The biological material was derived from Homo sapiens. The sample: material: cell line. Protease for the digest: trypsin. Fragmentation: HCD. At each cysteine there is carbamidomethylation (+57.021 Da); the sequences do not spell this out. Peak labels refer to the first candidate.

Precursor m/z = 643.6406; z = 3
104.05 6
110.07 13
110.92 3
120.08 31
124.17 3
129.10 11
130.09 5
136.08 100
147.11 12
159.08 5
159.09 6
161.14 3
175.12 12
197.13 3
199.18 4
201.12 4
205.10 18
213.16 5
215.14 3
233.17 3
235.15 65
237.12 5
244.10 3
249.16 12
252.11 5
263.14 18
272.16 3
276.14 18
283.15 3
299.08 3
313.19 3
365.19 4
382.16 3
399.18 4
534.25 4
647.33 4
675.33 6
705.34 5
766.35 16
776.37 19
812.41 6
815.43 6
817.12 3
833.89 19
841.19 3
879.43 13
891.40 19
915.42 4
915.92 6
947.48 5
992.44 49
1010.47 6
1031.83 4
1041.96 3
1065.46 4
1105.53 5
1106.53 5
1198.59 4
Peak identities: y1 +R 175.12 | y5 705.34 | y6 +A 776.37 | y7 +N[+0.9840] 891.40 | y8 +T 992.44 | y9 +I 1105.53 | y13(2+) 833.89 | y14(2+) +Y 915.42 | b2 +VY 263.14 | a2 235.15 | int. AS 159.08 | int. IT-18 197.13 | int. IT 215.14 | int. NH 252.11 | int. NHI 365.19 | int. FNH 399.18 | immonium H 110.07 | immonium F 120.08 | immonium Y 136.08 | immonium W 159.09 | y9+i 1106.53
Proposed sequence: VYYFNHITN[+0.9840]ASQWER
Certainty: firm
Calculated mass: 1927.8853 Da; Precursor mass error: +7.6 ppm; Share of listed intensity explained: 64%; Cleavages seen: 8 of 14; Source protein: Peptidyl-prolyl cis-trans isomerase NIMA-interacting 1 (PIN1, Q13526); Order not shown by the fragments: Y3-H6, S11-E14